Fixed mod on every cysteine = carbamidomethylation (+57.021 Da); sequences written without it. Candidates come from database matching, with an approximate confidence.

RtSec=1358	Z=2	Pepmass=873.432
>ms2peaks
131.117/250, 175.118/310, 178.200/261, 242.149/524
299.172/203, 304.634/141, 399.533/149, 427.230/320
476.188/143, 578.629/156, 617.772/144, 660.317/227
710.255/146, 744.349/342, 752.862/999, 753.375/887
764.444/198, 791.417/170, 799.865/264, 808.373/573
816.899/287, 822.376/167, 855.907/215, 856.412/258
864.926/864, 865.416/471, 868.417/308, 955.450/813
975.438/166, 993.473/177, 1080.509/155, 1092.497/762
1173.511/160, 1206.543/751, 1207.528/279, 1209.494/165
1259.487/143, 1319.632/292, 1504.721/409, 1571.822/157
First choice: IQGQLNHSDSSQYIR 99%
Mods: none | Explained intensity: 70% | Bond coverage: 11 of 14
Fragment matches: 175.118: y1, 242.149: b2, 299.172: b3, 427.230: b4, 660.317: y11++, 744.349: y13-NH3++, 752.862: y13++, 753.375: y6, 791.417: b7, 808.373: y14-NH3++, 816.899: y14++, 864.926: p-NH3++, 868.417: y7, 955.450: y8, 993.473: b9, 1080.509: b10, 1092.497: y9, 1206.543: y10, 1319.632: y11, 1504.721: y13

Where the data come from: Sample conditions: run type: standard. The spectra were recorded with HCD fragmentation. These are synthetic peptides, not a digest.